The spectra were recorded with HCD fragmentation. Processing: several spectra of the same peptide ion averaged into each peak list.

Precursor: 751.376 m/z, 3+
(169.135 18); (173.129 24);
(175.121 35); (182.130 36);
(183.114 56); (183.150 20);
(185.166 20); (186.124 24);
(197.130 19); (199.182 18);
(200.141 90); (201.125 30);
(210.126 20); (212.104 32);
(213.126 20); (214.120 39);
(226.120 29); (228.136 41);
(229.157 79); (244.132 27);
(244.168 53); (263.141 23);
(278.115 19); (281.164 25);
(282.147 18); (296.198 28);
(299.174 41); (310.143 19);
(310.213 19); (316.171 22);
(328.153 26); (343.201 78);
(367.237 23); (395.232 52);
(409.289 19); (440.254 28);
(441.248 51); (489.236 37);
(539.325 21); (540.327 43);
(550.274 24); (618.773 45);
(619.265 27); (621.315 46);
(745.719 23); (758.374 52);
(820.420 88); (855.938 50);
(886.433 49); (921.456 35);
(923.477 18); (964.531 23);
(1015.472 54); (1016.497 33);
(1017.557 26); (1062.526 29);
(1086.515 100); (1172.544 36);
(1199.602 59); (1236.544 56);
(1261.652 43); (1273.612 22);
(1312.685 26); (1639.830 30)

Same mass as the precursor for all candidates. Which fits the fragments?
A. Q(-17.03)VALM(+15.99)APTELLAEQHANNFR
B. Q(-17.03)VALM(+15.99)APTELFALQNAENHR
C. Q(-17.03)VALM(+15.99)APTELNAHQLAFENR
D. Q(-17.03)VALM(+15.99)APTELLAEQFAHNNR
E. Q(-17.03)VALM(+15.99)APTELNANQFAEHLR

Final answer: A, Q(-17.03)VALM(+15.99)APTELLAEQHANNFR.

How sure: almost certain
Explained peaks: 175.121 y1+, 550.274 y4+, 621.315 y5+, 758.374 y6+, 886.433 y7+, 1015.472 y8+, 1086.515 y9+, 1199.602 y10+, 1312.685 y11+, 1639.830 y14+, 820.420 y14++, 855.938 y15++, 282.147 b3+, 395.232 b4+, 183.114 a2+, 367.237 a4+, 310.143 int PTE-H2O, 328.153 int PTE